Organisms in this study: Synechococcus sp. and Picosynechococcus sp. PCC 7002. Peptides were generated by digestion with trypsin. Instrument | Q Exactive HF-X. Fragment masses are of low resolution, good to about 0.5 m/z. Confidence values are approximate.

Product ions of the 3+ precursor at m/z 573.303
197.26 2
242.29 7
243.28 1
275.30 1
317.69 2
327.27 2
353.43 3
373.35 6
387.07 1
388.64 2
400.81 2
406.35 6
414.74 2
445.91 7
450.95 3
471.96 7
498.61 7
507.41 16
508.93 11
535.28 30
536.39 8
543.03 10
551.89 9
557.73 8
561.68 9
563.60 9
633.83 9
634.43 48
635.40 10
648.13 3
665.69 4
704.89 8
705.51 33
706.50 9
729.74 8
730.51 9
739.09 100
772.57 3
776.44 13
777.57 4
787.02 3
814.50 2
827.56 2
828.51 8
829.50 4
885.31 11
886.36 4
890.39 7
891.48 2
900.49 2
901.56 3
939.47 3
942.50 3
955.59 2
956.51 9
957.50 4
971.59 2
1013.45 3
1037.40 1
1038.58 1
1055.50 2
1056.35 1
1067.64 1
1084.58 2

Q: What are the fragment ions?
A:
m/z 535.28: y5
m/z 634.43: y6 +V
m/z 317.69: y6 2+
m/z 705.51: y7 +A
m/z 353.43: y7 2+
m/z 776.44: y8 +A
m/z 890.39: y9 +N
m/z 445.91: y9 2+
m/z 739.09: y15 2+
m/z 242.29: b2 +IK
m/z 828.51: b8
m/z 414.74: b8 2+
m/z 942.50: b9 +N
m/z 471.96: b9 2+
m/z 1013.45: b10 +A
m/z 507.41: b10 2+
m/z 1084.58: b11 +A
m/z 543.03: b11 2+
m/z 536.39: y5 isotope
m/z 635.40: y6 isotope
m/z 706.50: y7 isotope
m/z 777.57: y8 isotope
m/z 829.50: b8 isotope
m/z 891.48: y9 isotope

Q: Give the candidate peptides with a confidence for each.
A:
1. IKPGGDLFNAAVEMGAK [0.99]